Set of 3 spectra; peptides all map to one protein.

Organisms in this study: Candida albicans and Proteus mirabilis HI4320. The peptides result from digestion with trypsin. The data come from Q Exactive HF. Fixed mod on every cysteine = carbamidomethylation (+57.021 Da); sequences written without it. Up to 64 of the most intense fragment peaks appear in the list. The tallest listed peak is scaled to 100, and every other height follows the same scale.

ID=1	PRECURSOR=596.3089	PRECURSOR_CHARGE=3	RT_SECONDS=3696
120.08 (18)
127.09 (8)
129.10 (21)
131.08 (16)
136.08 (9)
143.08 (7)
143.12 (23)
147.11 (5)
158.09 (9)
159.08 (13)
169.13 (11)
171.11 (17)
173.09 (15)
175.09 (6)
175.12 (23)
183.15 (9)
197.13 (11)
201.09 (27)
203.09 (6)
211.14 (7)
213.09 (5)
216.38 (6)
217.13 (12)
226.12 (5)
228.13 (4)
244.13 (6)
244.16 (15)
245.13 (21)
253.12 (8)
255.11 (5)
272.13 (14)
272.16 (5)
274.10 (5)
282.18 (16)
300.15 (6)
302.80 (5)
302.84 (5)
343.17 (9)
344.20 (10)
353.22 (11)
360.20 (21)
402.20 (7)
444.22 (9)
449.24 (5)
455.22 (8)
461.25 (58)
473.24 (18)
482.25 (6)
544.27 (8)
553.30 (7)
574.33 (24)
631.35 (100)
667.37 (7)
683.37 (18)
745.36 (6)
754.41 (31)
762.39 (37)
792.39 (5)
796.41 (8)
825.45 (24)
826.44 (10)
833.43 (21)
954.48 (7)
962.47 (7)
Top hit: SADKAPLAAEAMGITANR
Posterior probability: 99%
Labelled peaks: a2+ = 131.08; AA internal = 143.08; GI-CO internal = 143.12; y1-NH3+ = 158.09; b2+ = 159.08; GI internal = 171.11; TA internal = 173.09; AM-CO internal = 175.09; y1+ = 175.12; PL-CO internal = 183.15; AE internal = 201.09; AM internal = 203.09; PL internal = 211.14; DK internal = 244.13; y2-NH3+ = 272.13; GIT internal = 272.16; b3+ = 274.10; APL internal = 282.18; y3-NH3+ = 343.17; APLA internal = 353.22; y3+ = 360.20; b4+ = 402.20; y4-NH3+ = 444.22; b5-H2O+ = 455.22; y4+ = 461.25; b5+ = 473.24; y11-NH3++ = 544.27; PLAAEA internal = 553.30; y5+ = 574.33; y6+ = 631.35; b7+ = 683.37; y7-NH3+ = 745.36; b8+ = 754.41; y7+ = 762.39; b9+ = 825.45; y8+ = 833.43; b10+ = 954.48; y9+ = 962.47

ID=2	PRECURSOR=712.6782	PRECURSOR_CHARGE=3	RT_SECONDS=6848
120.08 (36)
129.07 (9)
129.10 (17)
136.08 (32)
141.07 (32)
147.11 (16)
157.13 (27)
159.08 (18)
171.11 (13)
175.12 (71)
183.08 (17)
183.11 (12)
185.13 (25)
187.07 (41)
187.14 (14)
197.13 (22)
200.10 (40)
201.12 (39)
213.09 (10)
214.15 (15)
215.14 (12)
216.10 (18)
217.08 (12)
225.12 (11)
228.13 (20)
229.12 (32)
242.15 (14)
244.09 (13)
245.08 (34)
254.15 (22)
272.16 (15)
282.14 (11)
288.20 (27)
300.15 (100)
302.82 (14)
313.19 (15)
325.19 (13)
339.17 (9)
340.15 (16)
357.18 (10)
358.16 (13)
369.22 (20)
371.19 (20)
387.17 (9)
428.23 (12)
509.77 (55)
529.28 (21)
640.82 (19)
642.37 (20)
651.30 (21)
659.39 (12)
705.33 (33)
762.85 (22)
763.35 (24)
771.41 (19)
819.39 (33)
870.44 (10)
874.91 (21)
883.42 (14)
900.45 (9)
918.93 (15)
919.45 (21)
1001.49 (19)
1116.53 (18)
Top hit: ADLAQLDEFDTEELTNRR
Posterior probability: 99%
Labelled peaks: imm. F = 120.08; LA-CO internal = 157.13; a2+ = 159.08; y1+ = 175.12; LA internal = 185.13; b2+ = 187.07; LT-CO internal = 187.14; LT-H2O internal = 197.13; AQ internal = 200.10; DL-CO internal = 201.12; QL-CO internal = 214.15; LT internal = 215.14; TN internal = 216.10; DT internal = 217.08; DL internal = 229.12; QL internal = 242.15; DE internal = 245.08; a3+ = 272.16; b3-H2O+ = 282.14; b3+ = 300.15; LAQ internal = 313.19; LDE-H2O internal = 340.15; QLD internal = 357.18; LDE internal = 358.16; b4+ = 371.19; y8++ = 509.77; y4-NH3+ = 529.28; y10++ = 640.82; y5-NH3+ = 642.37; y5+ = 659.39; y11++ = 705.33; y12++ = 762.85; y12++ 13C = 763.35; y6-NH3+ = 771.41; y13++ = 819.39; y14-NH3++ = 874.91; y14++ = 883.42; y7-NH3+ = 900.45; y15++ = 918.93; y8-NH3+ = 1001.49; y9-NH3+ = 1116.53

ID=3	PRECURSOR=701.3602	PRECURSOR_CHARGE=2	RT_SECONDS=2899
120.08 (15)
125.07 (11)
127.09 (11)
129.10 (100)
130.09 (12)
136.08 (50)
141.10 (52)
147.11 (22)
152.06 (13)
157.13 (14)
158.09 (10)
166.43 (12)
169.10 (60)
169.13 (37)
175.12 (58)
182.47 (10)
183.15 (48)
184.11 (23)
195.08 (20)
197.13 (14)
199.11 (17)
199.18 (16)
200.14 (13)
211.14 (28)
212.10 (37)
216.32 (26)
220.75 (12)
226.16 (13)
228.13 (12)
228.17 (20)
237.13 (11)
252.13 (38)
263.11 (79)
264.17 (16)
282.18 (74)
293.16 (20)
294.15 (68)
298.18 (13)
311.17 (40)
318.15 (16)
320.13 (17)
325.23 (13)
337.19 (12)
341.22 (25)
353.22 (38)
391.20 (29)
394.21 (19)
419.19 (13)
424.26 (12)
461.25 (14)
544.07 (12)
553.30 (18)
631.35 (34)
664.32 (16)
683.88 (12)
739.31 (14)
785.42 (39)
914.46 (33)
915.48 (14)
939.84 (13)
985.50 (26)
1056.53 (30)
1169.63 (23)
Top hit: APLAAEAM(+15.99)GITANR
Posterior probability: 99%
Labelled peaks: a2+ = 141.10; y1-NH3+ = 158.09; b2+ = 169.10; y1+ = 175.12; b3-H2O+ = 264.17; b3+ = 282.18; a4+ = 325.23; b4+ = 353.22; b5+ = 424.26; y4+ = 461.25; b6+ = 553.30; y6+ = 631.35; y8-CH4SO+ = 785.42; y12-CH4SO+ = 1169.63

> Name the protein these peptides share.
Acetyl-coenzyme A carboxylase carboxyl transferase subunit alpha (accA_1, A0A1Z1SSQ4, Proteus mirabilis).

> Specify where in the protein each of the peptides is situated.
SADKAPLAAEAMGITANR (240-257), APLAAEAMGITANR (244-257), ADLAQLDEFDTEELTNRR (292-309).

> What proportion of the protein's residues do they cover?
36 of its 319 residues (11%).